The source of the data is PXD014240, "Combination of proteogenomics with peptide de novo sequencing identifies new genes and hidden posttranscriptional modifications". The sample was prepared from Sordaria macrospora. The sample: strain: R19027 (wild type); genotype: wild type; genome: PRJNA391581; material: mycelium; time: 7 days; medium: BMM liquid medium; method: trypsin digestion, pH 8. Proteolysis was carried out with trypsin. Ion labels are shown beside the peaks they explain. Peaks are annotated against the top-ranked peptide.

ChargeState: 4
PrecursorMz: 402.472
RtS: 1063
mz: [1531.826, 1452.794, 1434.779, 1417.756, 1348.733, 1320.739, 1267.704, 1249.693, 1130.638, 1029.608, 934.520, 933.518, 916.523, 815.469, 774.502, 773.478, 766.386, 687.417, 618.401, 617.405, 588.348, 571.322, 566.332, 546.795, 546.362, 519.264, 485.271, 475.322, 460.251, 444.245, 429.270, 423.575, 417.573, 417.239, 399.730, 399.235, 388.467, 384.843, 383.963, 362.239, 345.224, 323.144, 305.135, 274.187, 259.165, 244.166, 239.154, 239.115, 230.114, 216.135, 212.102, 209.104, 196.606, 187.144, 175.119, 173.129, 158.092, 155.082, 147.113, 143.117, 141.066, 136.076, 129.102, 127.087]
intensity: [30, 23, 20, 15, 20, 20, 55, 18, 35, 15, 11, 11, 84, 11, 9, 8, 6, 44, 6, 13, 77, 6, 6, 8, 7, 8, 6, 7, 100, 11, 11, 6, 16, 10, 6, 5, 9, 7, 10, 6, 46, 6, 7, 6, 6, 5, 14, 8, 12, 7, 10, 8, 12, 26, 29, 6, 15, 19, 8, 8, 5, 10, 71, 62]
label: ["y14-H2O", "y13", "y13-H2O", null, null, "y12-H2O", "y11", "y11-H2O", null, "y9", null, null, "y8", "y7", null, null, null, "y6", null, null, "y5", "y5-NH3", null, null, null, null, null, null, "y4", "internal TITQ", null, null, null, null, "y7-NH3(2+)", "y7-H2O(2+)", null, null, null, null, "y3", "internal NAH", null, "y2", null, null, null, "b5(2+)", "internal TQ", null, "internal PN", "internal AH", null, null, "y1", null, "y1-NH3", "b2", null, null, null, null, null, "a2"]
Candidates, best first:
#1 GPNAHTITQVKDAVR (confidence 99%)
PTMs: none
Chemical formula: C68H115N23O22
Calculated mass: 1605.8587 Da
Explained intensity: 63%
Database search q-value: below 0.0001
Protein match: T-complex protein 1 subunit zeta (SMACR_06051, A0A8S8ZLC5)
Residues whose order the peaks leave open: G1-P2, N3-A4
Probably mixed in: LSAC[Carbamidomethyl]GVAAISKK, charge 3, m/z 402.23; its peaks: y1 147.11, y3 362.24, y4 475.32, y5 546.36, y9 933.52